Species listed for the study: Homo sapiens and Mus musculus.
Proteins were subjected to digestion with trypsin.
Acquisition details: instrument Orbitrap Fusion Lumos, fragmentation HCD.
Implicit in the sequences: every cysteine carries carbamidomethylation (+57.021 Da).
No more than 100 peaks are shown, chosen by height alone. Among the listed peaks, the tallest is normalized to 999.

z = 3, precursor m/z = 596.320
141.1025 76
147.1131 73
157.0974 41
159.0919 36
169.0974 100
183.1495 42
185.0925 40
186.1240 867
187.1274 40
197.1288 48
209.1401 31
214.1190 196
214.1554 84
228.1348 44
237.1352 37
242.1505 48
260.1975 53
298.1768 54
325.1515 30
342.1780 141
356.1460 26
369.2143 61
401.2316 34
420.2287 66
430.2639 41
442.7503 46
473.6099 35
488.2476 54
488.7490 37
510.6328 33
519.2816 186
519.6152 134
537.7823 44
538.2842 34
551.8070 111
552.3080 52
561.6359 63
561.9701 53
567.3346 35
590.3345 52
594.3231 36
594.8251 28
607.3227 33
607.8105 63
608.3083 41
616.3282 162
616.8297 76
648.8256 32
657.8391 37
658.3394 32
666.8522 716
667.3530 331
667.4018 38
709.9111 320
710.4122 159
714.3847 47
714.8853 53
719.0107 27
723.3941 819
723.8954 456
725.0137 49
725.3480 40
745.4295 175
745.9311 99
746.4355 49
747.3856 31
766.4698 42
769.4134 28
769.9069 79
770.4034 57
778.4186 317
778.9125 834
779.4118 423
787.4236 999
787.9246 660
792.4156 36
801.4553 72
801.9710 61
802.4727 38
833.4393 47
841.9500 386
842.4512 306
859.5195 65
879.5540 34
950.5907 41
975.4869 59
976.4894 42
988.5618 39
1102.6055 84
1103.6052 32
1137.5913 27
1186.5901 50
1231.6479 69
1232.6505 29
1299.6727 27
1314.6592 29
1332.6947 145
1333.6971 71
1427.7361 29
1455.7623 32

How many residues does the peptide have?
Length: 15 residues.

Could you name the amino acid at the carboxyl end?
It is lysine (K).

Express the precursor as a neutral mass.
In daltons, 1785.938, from (m/z − 1.00728) × 3.

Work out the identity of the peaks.
  147.11 y1
  186.12 a2
  187.13 a2 isotope
  214.12 b2
  214.16 int. QL-CO
  228.13 int. VQ
  242.15 int. QL
  260.20 y2
  325.15 b3-NH3
  342.18 b3
  420.23 y3
  430.26 y7²⁺
  551.81 y9²⁺
  552.31 y9²⁺ isotope
  590.33 y5
  607.32 y10-H2O²⁺
  607.81 y10-NH3²⁺
  608.31 y10-NH3²⁺ isotope
  616.33 y10²⁺
  616.83 y10²⁺ isotope
  666.85 y11²⁺
  667.35 y11²⁺ isotope
  714.38 y12-H2O²⁺
  714.89 y12-NH3²⁺
  723.39 y12²⁺
  723.90 y12²⁺ isotope
  778.42 y13-H2O²⁺
  778.91 y13-NH3²⁺
  779.41 y13-NH3²⁺ isotope
  787.42 y13²⁺
  787.92 y13²⁺ isotope
  859.52 y7
  988.56 y8
  1102.61 y9
  1103.61 y9 isotope
  1231.65 y10
  1232.65 y10 isotope
  1332.69 y11
  1333.70 y11 isotope

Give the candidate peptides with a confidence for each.
  NVQLTENEIRGLCLK 99%

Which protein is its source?
Serine/threonine-protein phosphatase PP1-alpha catalytic subunit (PPP1CA, P62136, Homo sapiens), residues 27 to 41 (other genes whose proteins hold it: 1).